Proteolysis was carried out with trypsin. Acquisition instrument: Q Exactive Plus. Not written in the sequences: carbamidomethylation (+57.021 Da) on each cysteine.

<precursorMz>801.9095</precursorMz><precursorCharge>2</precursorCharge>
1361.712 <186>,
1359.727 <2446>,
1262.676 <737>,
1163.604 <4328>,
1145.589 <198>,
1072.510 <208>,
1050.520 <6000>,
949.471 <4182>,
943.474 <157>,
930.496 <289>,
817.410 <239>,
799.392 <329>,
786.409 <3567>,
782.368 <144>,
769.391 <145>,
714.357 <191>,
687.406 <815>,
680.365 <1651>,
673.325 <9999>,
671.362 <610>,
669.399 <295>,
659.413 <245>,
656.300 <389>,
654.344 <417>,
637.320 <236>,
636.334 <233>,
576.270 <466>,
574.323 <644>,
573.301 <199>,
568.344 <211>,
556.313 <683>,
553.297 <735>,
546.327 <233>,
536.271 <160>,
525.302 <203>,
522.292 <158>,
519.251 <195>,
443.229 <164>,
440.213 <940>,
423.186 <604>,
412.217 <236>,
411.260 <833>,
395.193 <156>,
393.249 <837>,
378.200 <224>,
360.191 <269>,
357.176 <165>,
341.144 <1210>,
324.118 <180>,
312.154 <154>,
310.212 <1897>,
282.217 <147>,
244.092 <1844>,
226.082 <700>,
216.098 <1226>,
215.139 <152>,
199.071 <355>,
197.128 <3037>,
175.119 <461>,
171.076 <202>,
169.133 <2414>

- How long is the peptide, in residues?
  14 residues.

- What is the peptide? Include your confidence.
  NEPVLTYLPGSQER (prob. 0.99)

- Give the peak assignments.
  169.133 int. PV-CO, 175.119 y1, 197.128 int. PV, 215.139 int. LT, 216.098 a2, 226.082 b2-H2O, 244.092 b2, 310.212 int. PVL, 324.118 b3-NH3, 341.144 b3, 360.191 int. LTY-H2O, 378.200 int. LTY, 411.260 int. PVLT, 412.217 a4, 423.186 b4-NH3, 440.213 b4, 519.251 y4, 525.302 a5, 536.271 b5-NH3, 553.297 b5, 573.301 y10-H2O(2+), 574.323 int. PVLTY, 576.270 y5, 636.334 b6-H2O, 637.320 b6-NH3, 654.344 b6, 656.300 y6-NH3, 671.362 y12-H2O(2+), 673.325 y6, 680.365 y12(2+), 687.406 int. PVLTYL, 786.409 y7, 799.392 b7-H2O, 817.410 b7, 930.496 b8, 949.471 y8, 1050.520 y9, 1145.589 y10-H2O, 1163.604 y10, 1262.676 y11, 1359.727 y12

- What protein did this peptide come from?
  Multifunctional fusion protein (NEZAVI_LOCUS13741, A0A9P0HP40), residues 37 to 50.